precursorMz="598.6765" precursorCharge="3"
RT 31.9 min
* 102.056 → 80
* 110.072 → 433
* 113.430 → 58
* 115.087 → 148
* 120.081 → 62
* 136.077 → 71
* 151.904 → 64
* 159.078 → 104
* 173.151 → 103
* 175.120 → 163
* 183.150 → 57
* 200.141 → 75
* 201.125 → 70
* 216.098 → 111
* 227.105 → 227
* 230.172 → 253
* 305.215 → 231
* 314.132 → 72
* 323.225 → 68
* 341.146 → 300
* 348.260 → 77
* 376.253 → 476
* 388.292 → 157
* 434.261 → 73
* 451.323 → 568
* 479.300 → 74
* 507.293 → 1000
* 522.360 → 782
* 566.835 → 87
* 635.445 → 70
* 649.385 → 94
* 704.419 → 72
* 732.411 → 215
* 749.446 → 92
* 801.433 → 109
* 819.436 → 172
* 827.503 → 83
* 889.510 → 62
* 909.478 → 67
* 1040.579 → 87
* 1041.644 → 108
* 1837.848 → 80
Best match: (+304.21)-AMPQSPENIAK(+304.21)
How sure: 0.99
Mass error: +4.1 ppm
Share of listed intensity explained: 61%
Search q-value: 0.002
Source protein: Intermembrane lipid transfer protein VPS13C (Vps13c, Q8BX70)
Precursor neutral mass: 1793.008 Da
Stretches of unproven order: P3-Q4, P6-N8
Peak identities:
- imm. E, 102.06
- QS internal, 216.10
- PE internal, 227.11
- intact tag, 305.22
- PEN internal, 341.15
- a(1), 348.26
- b(1), 376.25
- y(1), 451.32
- a(2), 479.30
- b(2), 507.29
- y(2), 522.36
- y(3), 635.45
- b(4), 732.41
- b(5)-H2O, 801.43
- b(5), 819.44

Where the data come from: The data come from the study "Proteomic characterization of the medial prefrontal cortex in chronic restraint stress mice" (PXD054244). Sample: Mus musculus. The sample: material: medial prefrontal cortex. The protein sample was treated with trypsin for digestion. The peptides were measured on Orbitrap Fusion Lumos.